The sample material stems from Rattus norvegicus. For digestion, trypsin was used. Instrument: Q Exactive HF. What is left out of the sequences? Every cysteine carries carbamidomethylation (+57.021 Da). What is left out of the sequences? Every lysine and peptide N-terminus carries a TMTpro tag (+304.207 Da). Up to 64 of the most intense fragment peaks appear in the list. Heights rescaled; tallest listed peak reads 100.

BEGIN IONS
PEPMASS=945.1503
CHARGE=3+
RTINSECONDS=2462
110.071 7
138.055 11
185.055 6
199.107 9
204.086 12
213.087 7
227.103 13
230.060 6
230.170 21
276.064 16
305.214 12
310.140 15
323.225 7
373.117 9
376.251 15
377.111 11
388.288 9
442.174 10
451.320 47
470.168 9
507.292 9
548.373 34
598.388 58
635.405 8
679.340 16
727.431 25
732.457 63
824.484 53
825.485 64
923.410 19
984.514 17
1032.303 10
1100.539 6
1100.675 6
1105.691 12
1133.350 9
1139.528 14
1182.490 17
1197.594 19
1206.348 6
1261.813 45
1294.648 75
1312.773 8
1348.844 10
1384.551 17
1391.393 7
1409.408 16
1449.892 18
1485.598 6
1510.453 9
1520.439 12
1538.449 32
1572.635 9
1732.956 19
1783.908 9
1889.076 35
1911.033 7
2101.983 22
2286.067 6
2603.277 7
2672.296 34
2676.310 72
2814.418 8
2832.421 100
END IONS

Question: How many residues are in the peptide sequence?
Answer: 19 residues in total.

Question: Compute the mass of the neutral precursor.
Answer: Take the m/z, subtract 1.00728, multiply what remains by 3, and you get 2832.429 Da.

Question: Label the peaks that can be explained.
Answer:
mz,ion
305.214,cleaved tag
376.251,b1
451.320,y1
507.292,b2
548.373,y2
635.405,y3
679.340,b4
732.457,y4
923.410,b6
1182.490,b9
1261.813,y6
1348.844,y7
1384.551,b11
1449.892,y8
1485.598,b12
1572.635,b13
1911.033,y13
2101.983,b15
2286.067,b17

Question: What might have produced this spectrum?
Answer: AMGDEDSGDSDTSPKPSPK
Conf.: near certain

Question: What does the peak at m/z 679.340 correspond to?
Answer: m/z 679.340 represents b4, namely the first 4 residues (AMGD), charge 1+.